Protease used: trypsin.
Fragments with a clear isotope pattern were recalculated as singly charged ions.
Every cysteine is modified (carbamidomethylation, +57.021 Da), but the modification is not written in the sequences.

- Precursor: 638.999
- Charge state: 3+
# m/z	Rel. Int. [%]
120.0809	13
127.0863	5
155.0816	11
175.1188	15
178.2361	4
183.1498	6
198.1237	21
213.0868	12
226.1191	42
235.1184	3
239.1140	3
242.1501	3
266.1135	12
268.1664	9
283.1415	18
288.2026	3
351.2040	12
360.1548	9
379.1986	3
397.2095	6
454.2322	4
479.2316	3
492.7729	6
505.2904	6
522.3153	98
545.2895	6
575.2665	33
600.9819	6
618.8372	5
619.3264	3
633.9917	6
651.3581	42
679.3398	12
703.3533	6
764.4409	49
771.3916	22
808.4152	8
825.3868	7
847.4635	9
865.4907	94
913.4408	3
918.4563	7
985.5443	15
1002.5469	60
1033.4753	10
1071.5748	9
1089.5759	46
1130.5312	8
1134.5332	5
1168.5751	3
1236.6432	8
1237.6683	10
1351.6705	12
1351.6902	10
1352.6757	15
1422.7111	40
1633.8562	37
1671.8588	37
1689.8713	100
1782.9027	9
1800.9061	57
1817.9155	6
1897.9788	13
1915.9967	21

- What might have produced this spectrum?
  * PQGPLADFSHTIEPHLR (high, 99%)

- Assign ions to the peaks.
  175.1188: y1
288.2026: y2
522.3153: y4
651.3581: y5
764.4409: y6
865.4907: y7
1002.5469: y8
1089.5759: y9
545.2895: y9++
1236.6432: y10
1351.6705: y11
1422.7111: y12
1689.8713: y15
1817.9155: y16
226.1191: b2
283.1415: b3
679.3398: b7
913.4408: b9
505.2904: y4-NH3
492.7729: y8-H2O++
1071.5748: y9-H2O
703.3533: y12-NH3++
808.4152: y14-NH3++
1671.8588: y15-H2O
1800.9061: y16-NH3
266.1135: b3-NH3
1033.4753: b10-NH3
1134.5332: b11-NH3
198.1237: a2
127.0863: int. GP-CO
155.0816: int. GP
235.1184: int. PH
239.1140: int. HT
268.1664: int. GPL
397.2095: int. PLAD
120.0809: immonium F
1352.6757: y11 M+1

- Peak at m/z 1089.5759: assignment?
  You are looking at y9 at m/z 1089.5759, which corresponds to the last 9 residues (SHTIEPHLR), charge 1+.

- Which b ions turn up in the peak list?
  b2, b3, b7 and b9.

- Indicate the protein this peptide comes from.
  Ribosome assembly factor mrt4 (LOC113496324, A0A7E5VSL1, Trichoplusia ni), residues 138 to 154.